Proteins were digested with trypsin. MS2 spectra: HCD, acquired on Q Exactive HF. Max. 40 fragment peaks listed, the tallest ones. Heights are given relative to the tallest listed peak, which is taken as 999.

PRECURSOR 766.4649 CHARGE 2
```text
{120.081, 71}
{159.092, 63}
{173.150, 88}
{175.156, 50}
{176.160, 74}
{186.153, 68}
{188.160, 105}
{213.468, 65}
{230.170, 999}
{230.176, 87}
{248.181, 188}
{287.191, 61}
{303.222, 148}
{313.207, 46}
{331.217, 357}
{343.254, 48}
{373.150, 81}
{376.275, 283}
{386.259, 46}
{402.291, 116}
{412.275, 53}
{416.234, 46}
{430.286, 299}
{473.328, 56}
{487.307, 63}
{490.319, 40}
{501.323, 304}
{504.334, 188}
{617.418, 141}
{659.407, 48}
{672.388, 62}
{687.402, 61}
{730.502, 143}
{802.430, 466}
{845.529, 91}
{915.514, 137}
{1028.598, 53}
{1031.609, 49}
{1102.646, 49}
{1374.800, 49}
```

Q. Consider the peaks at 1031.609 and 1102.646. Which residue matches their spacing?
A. Gap 71.037: alanine (A), residue mass 71.037.

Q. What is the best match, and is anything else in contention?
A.
  (tmt)-TVAWDLLQK(tmt) | firm, 99%

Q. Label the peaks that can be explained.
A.
- 376.275: y1
- 504.334: y2
- 617.418: y3
- 730.502: y4
- 845.529: y5
- 1031.609: y6
- 1102.646: y7
- 331.217: b1
- 430.286: b2
- 501.323: b3
- 687.402: b4
- 802.430: b5
- 915.514: b6
- 1028.598: b7
- 487.307: y2-NH3
- 412.275: b2-H2O
- 303.222: a1
- 402.291: a2
- 473.328: a3
- 659.407: a4
- 373.150: AWD internal
- 159.092: imm W
- 230.170: tag ion

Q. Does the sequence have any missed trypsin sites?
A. No missed sites.